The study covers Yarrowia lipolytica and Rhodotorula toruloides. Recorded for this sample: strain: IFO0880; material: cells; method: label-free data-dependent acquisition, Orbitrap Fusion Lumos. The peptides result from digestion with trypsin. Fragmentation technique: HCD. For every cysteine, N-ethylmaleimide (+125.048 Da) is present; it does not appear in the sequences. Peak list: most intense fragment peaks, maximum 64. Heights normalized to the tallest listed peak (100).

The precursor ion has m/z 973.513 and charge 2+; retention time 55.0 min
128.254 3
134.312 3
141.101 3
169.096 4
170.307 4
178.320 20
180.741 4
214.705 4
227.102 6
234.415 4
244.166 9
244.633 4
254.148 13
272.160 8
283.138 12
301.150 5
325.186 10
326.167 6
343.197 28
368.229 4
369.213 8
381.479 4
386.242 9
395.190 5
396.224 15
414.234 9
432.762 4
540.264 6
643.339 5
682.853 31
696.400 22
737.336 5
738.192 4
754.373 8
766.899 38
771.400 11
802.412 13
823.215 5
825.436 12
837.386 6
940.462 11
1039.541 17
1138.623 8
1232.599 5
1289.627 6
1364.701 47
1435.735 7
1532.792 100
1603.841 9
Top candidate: ASIAAPAPEVVDEPQVQPK - high
Mods: none; Formula: C86H140N22O29; Matched intensity: 74%; Backbone bonds with an ion: 11 of 18; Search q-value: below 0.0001; Precursor neutral mass: 1945.011 Da; Order not fixed by the main ion series: A1-I3, P8-E9, P14-Q17, P18-K19
Fragment matches:
1532.792  y14
1364.701  y12
766.899  y14^2
682.853  y12^2
343.197  b4
696.400  y6
1039.541  y9
396.224  b5-H2O
254.148  b3-H2O
802.412  y15^2
825.436  y7
940.462  y8
325.186  b4-H2O
414.234  b5
1603.841  y15
244.166  y2
1138.623  y10
272.160  b3
1435.735  y13
227.102  internal PE
540.264  internal PEVVD
395.190  internal PAPE
1232.599  b13-H2O
169.096  internal AP
141.101  internal AP-CO